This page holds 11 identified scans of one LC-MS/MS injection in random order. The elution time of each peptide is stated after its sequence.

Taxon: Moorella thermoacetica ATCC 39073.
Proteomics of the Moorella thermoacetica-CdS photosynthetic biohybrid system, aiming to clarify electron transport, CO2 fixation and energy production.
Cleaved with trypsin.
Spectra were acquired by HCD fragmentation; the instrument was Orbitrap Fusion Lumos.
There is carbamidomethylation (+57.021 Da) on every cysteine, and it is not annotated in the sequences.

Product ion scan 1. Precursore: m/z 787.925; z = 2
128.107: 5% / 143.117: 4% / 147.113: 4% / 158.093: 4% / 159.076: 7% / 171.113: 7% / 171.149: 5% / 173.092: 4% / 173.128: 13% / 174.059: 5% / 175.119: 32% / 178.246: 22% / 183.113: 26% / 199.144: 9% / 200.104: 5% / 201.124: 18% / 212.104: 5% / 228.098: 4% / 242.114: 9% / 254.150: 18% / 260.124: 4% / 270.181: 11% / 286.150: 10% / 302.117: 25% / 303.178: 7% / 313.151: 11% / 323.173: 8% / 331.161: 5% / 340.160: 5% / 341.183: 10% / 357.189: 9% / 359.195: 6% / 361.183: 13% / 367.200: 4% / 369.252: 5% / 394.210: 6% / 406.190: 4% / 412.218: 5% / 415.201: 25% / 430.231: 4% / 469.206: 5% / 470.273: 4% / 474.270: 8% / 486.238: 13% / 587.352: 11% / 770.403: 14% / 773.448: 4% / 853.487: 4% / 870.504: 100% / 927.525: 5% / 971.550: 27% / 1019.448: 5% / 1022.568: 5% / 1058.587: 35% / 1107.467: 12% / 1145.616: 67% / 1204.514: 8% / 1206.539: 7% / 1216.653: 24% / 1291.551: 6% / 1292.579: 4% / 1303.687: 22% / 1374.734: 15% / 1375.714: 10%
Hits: {"VTASASSTPSVIIGER": "99%"}
Identified fragments: 143.117 int IG-CO, 158.093 y(1)-NH3, 159.076 int AS, 171.113 int IG, 173.092 int TA, 173.128 a(2), 175.119 y(1), 183.113 b(2)-H2O, 201.124 b(2), 242.114 int TAS-H2O, 254.150 b(3)-H2O, 260.124 int TAS, 286.150 y(2)-H2O, 331.161 int TASA, 341.183 b(4)-H2O, 359.195 b(4), 361.183 y(3), 412.218 b(5)-H2O, 430.231 b(5), 474.270 y(4), 587.352 y(5), 773.448 y(7), 853.487 y(8)-NH3, 870.504 y(8), 971.550 y(9), 1058.587 y(10), 1145.616 y(11), 1216.653 y(12), 1303.687 y(13), 1374.734 y(14)
RT (min): 46.0

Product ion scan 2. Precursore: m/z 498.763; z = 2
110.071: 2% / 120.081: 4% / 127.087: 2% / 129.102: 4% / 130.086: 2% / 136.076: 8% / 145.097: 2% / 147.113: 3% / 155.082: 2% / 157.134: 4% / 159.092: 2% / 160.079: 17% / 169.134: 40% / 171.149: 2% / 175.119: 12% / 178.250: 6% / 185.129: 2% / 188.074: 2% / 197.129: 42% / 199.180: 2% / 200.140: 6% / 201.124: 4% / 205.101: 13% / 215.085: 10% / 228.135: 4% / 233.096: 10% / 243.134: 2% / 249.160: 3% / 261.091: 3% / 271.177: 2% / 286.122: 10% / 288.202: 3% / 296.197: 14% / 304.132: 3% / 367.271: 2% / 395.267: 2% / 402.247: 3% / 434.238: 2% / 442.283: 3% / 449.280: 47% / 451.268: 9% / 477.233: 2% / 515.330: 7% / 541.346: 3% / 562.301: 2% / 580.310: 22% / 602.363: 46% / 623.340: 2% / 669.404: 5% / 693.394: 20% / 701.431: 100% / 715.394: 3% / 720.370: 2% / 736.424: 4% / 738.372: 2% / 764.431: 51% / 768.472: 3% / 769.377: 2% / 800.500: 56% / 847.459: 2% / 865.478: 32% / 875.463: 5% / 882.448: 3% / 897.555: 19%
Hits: {"MTAIEYLR": "99%"}
Identified fragments: 136.076 immonium Y, 175.119 y(1), 205.101 a(2), 215.085 b(2)-H2O, 233.096 b(2), 271.177 y(2)-NH3, 286.122 b(3)-H2O, 288.202 y(2), 304.132 b(3), 434.238 y(3)-NH3, 451.268 y(3), 477.233 int AIEY, 562.301 y(4)-H2O, 580.310 y(4), 693.394 y(5), 764.431 y(6), 865.478 y(7)
RT (min): 57.4

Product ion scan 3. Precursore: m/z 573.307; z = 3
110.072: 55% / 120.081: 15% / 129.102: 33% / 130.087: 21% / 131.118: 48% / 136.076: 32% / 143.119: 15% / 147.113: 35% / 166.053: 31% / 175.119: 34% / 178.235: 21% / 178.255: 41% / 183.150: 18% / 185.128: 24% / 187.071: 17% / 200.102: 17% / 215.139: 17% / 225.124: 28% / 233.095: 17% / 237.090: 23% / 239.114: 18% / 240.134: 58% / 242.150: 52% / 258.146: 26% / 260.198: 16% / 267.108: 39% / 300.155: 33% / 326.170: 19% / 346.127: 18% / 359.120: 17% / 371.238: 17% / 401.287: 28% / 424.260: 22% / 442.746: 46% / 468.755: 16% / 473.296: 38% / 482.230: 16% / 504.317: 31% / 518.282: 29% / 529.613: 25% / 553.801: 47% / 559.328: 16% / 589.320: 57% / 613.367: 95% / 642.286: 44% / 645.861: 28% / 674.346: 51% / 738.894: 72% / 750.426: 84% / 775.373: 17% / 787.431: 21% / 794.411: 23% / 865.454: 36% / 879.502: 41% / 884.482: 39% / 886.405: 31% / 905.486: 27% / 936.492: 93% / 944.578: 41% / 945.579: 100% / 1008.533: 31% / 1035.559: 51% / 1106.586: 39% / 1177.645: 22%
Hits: {"LQGELAAVADHPDILR": "90%"}
Identified fragments: 110.072 immonium H, 175.119 y(1), 185.128 int LA, 187.071 int GE, 225.124 b(2)-NH3, 242.150 b(2), 300.155 int GEL, 326.170 int PDI, 401.287 y(3), 518.282 y(9)^2, 553.801 y(10)^2, 589.320 y(11)^2, 613.367 y(5), 645.861 y(12)^2, 738.894 y(14)^2, 750.426 y(6), 794.411 y(15)-NH3^2, 865.454 y(7), 936.492 y(8), 1035.559 y(9), 1106.586 y(10)
RT (min): 66.1

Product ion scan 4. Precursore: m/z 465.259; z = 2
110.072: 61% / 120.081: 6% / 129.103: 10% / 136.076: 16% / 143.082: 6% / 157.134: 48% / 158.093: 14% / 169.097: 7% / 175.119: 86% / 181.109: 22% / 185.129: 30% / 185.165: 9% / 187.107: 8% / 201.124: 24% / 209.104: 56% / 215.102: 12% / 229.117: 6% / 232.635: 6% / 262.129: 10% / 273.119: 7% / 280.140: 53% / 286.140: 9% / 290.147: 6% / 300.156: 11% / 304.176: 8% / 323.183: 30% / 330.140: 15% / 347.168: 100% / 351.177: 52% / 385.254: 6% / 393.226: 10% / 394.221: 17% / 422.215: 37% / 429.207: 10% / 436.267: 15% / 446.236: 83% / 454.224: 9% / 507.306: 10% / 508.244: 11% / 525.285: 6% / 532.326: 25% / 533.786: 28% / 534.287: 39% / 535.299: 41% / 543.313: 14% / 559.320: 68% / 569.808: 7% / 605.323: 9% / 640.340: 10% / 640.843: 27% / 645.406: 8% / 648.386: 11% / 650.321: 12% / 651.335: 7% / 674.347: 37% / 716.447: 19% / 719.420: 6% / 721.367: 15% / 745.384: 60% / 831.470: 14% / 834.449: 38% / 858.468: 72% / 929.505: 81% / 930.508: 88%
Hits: {"ALADLVGDR": "99%"}
Identified fragments: 157.134 a(2), 158.093 y(1)-NH3, 175.119 y(1), 185.129 b(2), 273.119 y(2)-NH3, 290.147 y(2), 300.156 int LAD, 330.140 y(3)-NH3, 347.168 y(3), 429.207 y(4)-NH3, 446.236 y(4), 559.320 y(5), 674.347 y(6), 745.384 y(7), 858.468 y(8), 929.505 prec, 930.508 prec 13C
RT (min): 64.7

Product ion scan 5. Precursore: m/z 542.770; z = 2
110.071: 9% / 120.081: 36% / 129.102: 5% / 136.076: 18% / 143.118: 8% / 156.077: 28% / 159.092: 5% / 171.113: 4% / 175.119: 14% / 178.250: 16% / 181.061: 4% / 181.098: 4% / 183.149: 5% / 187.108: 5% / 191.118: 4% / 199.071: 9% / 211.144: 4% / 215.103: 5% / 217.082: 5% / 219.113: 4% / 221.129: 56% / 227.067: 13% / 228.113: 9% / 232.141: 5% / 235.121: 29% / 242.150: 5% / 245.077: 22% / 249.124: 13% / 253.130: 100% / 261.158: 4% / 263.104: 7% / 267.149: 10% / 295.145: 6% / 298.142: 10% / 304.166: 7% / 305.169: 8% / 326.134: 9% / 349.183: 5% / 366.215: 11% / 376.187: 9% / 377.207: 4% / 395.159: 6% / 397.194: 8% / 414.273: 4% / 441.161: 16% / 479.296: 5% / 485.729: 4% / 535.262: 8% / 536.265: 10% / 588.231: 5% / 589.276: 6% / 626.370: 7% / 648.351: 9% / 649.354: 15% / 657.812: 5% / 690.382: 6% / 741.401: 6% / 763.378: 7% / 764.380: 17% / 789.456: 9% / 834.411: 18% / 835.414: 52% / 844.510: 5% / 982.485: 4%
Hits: {"EDVDFLIPH": "99%"}
Identified fragments: 110.071 immonium H, 120.081 immonium F, 156.077 y(1), 217.082 a(2), 227.067 b(2)-H2O, 235.121 y(2)-H2O, 245.077 b(2), 253.130 y(2), 326.134 b(3)-H2O, 366.215 y(3), 376.187 int DFL, 441.161 b(4)-H2O, 479.296 y(4), 588.231 b(5)-H2O, 626.370 y(5), 741.401 y(6)
RT (min): 84.6

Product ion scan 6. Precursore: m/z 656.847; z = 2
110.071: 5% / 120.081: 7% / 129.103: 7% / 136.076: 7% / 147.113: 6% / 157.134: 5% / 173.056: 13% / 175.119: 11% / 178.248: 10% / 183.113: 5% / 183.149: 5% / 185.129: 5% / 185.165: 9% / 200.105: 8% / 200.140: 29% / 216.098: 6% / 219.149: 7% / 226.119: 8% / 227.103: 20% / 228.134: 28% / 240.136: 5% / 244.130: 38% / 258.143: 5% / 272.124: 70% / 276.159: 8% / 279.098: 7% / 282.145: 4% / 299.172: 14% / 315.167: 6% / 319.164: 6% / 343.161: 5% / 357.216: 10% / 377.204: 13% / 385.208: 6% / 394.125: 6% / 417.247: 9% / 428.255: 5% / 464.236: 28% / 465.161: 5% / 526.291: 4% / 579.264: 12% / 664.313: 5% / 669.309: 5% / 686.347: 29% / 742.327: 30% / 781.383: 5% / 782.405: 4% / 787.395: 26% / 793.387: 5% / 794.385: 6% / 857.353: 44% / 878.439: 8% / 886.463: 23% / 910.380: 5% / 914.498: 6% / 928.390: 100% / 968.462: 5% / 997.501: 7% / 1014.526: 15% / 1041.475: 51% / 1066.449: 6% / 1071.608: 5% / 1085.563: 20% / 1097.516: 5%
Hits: {"NLAQVTPGDLER": "99%"}
Identified fragments: 175.119 y(1), 200.140 a(2), 228.134 b(2), 282.145 b(3)-NH3, 299.172 b(3), 417.247 y(3), 686.347 y(6), 787.395 y(7), 878.439 b(9)-H2O, 886.463 y(8), 997.501 y(9)-NH3, 1014.526 y(9), 1085.563 y(10)
RT (min): 48.8

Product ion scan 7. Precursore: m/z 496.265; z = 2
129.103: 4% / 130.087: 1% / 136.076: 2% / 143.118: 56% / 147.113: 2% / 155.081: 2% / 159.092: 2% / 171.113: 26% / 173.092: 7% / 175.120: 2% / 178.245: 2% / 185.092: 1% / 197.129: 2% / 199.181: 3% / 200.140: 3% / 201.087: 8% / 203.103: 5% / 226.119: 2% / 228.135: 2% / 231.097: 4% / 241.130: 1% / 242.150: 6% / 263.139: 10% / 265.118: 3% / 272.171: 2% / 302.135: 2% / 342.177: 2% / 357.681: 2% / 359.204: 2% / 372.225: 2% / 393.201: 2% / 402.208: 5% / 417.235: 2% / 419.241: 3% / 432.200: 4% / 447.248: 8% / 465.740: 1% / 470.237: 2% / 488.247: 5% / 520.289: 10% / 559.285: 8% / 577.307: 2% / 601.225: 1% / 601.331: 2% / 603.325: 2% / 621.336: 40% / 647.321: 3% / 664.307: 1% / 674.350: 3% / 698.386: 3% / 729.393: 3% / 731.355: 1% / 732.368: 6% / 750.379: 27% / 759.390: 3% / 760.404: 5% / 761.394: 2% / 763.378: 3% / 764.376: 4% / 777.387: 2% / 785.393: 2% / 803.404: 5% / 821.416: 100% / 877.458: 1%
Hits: {"AVAETTRPF": "99%"}
Identified fragments: 143.118 a(2), 171.113 b(2), 173.092 int AE-CO, 185.092 int TT-H2O, 201.087 int AE, 203.103 int TT, 231.097 int ET, 242.150 b(3), 263.139 y(2), 302.135 int AET, 359.204 int TTR, 419.241 y(3), 488.247 int ETTR, 520.289 y(4), 603.325 y(5)-H2O, 621.336 y(5), 729.393 b(7), 732.368 y(6)-H2O, 750.379 y(6), 803.404 y(7)-H2O, 821.416 y(7)
RT (min): 31.0

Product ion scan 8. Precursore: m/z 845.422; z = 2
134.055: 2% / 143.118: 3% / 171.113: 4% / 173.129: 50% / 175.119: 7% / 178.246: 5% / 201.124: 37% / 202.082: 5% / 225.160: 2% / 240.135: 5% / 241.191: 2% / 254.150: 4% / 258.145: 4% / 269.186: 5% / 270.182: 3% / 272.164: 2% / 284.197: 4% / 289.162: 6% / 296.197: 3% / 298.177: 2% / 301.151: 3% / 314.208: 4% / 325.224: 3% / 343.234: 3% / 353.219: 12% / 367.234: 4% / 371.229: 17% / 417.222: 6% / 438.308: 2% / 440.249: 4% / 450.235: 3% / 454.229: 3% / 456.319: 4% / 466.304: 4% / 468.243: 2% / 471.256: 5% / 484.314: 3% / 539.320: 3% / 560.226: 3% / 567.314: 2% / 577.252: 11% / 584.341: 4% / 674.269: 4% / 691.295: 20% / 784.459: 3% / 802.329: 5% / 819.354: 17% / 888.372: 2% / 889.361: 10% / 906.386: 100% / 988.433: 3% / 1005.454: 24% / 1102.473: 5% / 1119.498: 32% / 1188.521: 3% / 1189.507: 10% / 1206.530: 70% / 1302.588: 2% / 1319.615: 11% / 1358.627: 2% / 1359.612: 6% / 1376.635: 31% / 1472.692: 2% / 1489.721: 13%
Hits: {"TVLGLSNVSQNCQNR": "99%"}
Identified fragments: 143.118 int LG-CO, 171.113 int LG, 173.129 a(2), 175.119 y(1), 201.124 b(2), 202.082 int SN, 240.135 int GLS-H2O, 258.145 int GLS, 270.182 int VLG, 284.197 int LGL, 289.162 y(2), 296.197 b(3)-H2O, 301.151 int SNV, 314.208 b(3), 343.234 a(4), 353.219 b(4)-H2O, 371.229 b(4), 417.222 y(3), 456.319 a(5), 466.304 b(5)-H2O, 484.314 b(5), 560.226 y(4)-NH3, 577.252 y(4), 674.269 y(5)-NH3, 691.295 y(5), 784.459 b(8), 802.329 y(6)-NH3, 819.354 y(6), 888.372 y(7)-H2O, 889.361 y(7)-NH3, 906.386 y(7), 988.433 y(8)-NH3, 1005.454 y(8), 1102.473 y(9)-NH3, 1119.498 y(9), 1188.521 y(10)-H2O, 1189.507 y(10)-NH3, 1206.530 y(10), 1302.588 y(11)-NH3, 1319.615 y(11), 1358.627 y(12)-H2O, 1359.612 y(12)-NH3, 1376.635 y(12), 1472.692 y(13)-NH3, 1489.721 y(13)
RT (min): 43.4

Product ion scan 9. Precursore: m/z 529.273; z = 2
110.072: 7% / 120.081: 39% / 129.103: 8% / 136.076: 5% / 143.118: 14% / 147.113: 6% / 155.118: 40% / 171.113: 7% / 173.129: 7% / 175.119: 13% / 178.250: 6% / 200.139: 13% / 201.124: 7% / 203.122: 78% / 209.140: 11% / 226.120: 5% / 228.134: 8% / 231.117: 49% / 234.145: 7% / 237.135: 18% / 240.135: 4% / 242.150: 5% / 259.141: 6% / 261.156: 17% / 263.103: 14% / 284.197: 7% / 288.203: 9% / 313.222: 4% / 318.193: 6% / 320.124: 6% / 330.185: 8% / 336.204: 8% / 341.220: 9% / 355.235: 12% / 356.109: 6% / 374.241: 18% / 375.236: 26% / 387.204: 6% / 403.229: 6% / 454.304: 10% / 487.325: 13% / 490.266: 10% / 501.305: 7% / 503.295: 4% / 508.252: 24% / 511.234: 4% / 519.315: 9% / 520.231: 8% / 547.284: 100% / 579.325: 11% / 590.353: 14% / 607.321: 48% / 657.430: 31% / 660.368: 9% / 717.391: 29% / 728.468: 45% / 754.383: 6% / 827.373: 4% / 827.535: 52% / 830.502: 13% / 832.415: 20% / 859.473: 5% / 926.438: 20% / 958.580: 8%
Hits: {"HVVDGVFDGI": "85%"}
Identified fragments: 110.072 immonium H, 120.081 immonium F, 171.113 y(2)-H2O, 209.140 a(2), 237.135 b(2), 318.193 b(3)-H2O, 336.204 b(3), 508.252 b(5), 579.325 a(6), 607.321 b(6), 754.383 b(7), 926.438 b(9)
RT (min): 65.2

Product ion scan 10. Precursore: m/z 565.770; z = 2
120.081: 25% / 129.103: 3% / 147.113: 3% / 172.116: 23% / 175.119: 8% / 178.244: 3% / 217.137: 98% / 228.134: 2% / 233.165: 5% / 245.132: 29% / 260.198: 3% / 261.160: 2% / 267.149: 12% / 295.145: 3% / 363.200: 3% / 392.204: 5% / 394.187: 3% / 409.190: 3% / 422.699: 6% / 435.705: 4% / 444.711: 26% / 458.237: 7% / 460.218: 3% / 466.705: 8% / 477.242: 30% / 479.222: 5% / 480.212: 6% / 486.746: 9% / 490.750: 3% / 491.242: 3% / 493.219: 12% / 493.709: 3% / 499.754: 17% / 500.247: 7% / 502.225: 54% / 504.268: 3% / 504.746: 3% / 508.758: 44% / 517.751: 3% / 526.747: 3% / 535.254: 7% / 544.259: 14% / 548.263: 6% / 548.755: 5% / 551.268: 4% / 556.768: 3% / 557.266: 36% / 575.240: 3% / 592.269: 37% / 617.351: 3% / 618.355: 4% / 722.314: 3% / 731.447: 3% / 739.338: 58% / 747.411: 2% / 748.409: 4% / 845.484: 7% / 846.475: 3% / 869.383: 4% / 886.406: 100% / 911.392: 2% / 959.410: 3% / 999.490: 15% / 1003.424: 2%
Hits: {"MLFFDNSTR": "99%"}
Identified fragments: 120.081 immonium F, 175.119 y(1), 217.137 a(2), 233.165 int LF-CO, 245.132 b(2), 261.160 int LF, 267.149 int FF-CO, 295.145 int FF, 363.200 y(3), 392.204 b(3), 460.218 y(4)-NH3, 477.242 y(4), 491.242 y(8)-H2O^2, 500.247 y(8)^2, 556.768 prec-H2O^2, 575.240 y(5)-NH3, 592.269 y(5), 722.314 y(6)-NH3, 739.338 y(6), 869.383 y(7)-NH3, 886.406 y(7), 999.490 y(8)
RT (min): 73.5

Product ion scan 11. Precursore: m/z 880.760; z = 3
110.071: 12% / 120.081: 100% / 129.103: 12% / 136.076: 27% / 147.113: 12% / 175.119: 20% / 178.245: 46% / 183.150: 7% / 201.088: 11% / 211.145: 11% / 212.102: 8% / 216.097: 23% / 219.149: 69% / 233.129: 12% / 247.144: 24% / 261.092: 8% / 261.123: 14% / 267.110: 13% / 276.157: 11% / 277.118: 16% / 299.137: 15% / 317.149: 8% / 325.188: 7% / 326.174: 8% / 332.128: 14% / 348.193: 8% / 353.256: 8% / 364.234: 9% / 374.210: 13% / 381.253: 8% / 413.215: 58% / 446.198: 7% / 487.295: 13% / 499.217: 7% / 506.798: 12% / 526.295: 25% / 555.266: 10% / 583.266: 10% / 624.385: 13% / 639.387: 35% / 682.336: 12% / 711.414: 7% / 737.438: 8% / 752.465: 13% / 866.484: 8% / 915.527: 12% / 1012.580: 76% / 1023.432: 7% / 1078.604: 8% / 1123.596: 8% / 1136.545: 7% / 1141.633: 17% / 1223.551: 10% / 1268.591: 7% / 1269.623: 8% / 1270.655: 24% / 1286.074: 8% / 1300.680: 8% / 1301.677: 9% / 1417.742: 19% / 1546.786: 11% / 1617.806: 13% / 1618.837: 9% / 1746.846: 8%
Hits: {"FVTNTEAMEAEFEEPYILIHEK": "99%"}
Identified fragments: 110.071 immonium H, 120.081 immonium F, 129.103 y(1)-H2O, 136.076 immonium Y, 147.113 y(1), 201.088 int EA, 216.097 int TN, 219.149 a(2), 233.129 int PY-CO, 247.144 b(2), 261.092 int ME, 261.123 int PY, 267.110 int HE, 276.157 y(2), 277.118 int EF, 332.128 int EAM, 348.193 b(3), 364.234 int LIH, 374.210 int PYI, 413.215 y(3), 487.295 int PYIL, 506.798 y(8)^2, 526.295 y(4), 639.387 y(5), 737.438 int PYILIH, 752.465 y(6), 915.527 y(7), 1012.580 y(8), 1023.432 b(9), 1123.596 y(9)-H2O, 1141.633 y(9), 1270.655 y(10), 1417.742 y(11), 1546.786 y(12), 1617.806 y(13), 1746.846 y(14)
RT (min): 101.7